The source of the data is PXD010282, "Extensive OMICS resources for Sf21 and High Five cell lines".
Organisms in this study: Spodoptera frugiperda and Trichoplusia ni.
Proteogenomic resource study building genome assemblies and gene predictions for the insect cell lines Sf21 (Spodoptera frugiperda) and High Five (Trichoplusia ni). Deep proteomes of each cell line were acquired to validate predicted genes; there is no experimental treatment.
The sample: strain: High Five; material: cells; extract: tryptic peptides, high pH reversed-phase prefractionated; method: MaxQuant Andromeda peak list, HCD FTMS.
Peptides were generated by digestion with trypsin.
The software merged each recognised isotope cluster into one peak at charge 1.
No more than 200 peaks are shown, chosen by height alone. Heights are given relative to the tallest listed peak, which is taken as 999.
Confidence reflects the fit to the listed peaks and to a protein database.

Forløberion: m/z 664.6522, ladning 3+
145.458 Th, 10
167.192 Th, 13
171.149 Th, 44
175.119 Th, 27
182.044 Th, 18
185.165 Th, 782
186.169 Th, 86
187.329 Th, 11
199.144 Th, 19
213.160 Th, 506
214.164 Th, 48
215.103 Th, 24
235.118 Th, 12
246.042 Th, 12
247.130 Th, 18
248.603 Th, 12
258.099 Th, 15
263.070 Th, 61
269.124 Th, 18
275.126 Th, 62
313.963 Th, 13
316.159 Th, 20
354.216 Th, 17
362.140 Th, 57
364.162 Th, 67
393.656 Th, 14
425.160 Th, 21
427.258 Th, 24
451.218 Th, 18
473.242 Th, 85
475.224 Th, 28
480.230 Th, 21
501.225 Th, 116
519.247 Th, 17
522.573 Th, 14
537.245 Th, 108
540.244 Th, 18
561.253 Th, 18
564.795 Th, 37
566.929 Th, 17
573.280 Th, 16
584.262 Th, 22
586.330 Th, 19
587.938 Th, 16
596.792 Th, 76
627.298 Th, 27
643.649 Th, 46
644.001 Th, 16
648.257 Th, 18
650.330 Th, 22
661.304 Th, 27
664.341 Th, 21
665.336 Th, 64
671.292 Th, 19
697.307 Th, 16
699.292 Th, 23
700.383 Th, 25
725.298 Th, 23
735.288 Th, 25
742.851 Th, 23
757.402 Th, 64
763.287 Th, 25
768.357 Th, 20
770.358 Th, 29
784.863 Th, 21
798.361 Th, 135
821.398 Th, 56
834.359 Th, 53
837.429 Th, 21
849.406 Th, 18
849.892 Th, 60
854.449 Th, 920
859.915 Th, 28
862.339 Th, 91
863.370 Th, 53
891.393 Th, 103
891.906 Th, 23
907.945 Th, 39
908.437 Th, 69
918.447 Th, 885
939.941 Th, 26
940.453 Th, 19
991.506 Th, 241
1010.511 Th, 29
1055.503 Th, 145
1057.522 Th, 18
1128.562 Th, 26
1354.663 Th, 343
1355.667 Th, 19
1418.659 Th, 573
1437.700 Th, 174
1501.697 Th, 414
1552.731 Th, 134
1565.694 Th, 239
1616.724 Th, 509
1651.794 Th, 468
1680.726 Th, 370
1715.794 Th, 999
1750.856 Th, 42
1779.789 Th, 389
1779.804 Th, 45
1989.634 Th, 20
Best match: LVVDM[Oxidation]PEHHPGNLGGTM[Oxidation]R
Probability: 99%
Lower-ranked matches: none
Calculated monoisotopic mass: 1990.9353 Da | Precursor mass error: -0.3 ppm | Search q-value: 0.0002 | From protein: CTP synthase (LOC113507725, A0A7E5X1B5) | Location: 436-453 | Taxon: Trichoplusia ni | Neutral mass: 1990.935 Da
Assigned peaks:
- 175.119: y1
- 480.230: y4
- 537.245: y5
- 269.124: y5^2
- 650.330: y6
- 821.398: y8
- 918.447: y9
- 1055.503: y10
- 596.792: y11^2
- 661.304: y12^2
- 1418.659: y13
- 1565.694: y14
- 1680.726: y15
- 1779.789: y16
- 939.941: y17^2
- 213.160: b2
- 427.258: b4
- 586.330: y6-64
- 854.449: y9-64
- 451.218: y9-17^2
- 991.506: y10-64
- 519.247: y10-18^2
- 1128.562: y11-64
- 1354.663: y13-64
- 1501.697: y14-64
- 1616.724: y15-64
- 1715.794: y16-64
- 1010.511: b9-64
- 1437.700: b13-18
- 1552.731: b15-17
- 185.165: a2
- 171.149: int. VV-28
- 199.144: int. VV
- 215.103: int. VD
- 235.118: int. HP
- 247.130: int. HH-28
- 263.070: int. DM[Oxidation]
- 275.126: int. HH
- 362.140: int. VDM[Oxidation]
- 364.162: int. PEH
- 501.225: int. PEHH
- 186.169: a2+i
- 214.164: b2+i
- 1355.667: y13-64+i